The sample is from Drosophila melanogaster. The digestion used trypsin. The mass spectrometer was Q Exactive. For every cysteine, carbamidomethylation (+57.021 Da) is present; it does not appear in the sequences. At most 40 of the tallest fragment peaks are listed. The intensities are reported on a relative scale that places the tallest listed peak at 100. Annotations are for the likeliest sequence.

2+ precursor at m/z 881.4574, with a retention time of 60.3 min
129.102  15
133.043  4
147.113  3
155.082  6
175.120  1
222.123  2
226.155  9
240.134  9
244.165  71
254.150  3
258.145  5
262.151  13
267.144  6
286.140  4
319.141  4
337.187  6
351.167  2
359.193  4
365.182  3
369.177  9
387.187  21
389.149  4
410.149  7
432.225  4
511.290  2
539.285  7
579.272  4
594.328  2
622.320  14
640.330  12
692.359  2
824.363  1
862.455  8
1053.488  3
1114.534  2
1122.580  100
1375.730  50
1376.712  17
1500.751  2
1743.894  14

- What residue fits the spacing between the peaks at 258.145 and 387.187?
  The observed gap, 129.042, agrees with the residue mass of glutamate (E), 129.043.

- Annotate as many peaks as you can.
  y1+ 175.120
y2+ 262.151
y5+ 579.272
y6+ 692.359
y8+ 862.455
y10+ 1122.580
y13+ 1375.730
b2+ 258.145
b3+ 387.187
b6+ 640.330
b14+ 1500.751
b2-H2O+ 240.134
b3-H2O+ 369.177
b6-H2O+ 622.320
a3+ 359.193
int PG 155.082
int PGV 254.150

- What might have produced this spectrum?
  EKEPGVPYGILTTDSR
P(correct): 99%

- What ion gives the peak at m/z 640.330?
  That peak, m/z 640.330, is b6+: the first 6 residues (EKEPGV), charge 1+.

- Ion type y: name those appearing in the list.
  y1, y2, y5, y6, y8, y10 and y13.

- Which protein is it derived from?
  Choline/carnitine acyltransferase domain-containing protein (Dmel\CG5265, Q9VEM4), residues 248 to 263.